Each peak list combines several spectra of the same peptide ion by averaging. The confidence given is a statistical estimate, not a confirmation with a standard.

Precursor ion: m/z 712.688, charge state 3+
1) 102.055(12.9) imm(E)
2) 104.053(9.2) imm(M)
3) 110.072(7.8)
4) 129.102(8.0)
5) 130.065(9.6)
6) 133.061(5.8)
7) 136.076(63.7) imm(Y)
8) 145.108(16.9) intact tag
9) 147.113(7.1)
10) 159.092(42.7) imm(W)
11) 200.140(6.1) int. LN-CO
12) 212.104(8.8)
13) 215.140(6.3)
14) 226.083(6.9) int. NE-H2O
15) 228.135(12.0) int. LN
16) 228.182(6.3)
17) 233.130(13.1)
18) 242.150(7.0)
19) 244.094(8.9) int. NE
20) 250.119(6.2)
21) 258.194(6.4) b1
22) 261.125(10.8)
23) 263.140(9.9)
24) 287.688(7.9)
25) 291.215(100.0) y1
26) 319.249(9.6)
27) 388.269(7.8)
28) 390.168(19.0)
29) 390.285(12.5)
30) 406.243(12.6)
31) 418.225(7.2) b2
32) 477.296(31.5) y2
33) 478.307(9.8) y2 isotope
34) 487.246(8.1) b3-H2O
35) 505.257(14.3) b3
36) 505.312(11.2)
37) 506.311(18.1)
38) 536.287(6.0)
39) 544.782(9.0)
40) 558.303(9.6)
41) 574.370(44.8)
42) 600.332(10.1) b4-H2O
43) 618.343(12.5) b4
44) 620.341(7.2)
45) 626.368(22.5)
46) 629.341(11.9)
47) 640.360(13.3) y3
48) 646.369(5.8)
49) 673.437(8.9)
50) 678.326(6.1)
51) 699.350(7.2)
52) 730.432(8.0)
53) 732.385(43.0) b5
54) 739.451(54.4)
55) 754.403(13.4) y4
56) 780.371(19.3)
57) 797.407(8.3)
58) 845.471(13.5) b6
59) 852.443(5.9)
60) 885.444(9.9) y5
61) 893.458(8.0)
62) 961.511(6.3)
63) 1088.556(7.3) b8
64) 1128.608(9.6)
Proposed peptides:
  (+144.10)-IC(+57.02)SLNLNEYMNYWK(+144.10) (confidence 0.99)
Explained intensity: 51%
Backbone bonds with an ion: 12 of 13

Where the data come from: The sample derives from Plasmodium falciparum. Which fragmentation method? HCD.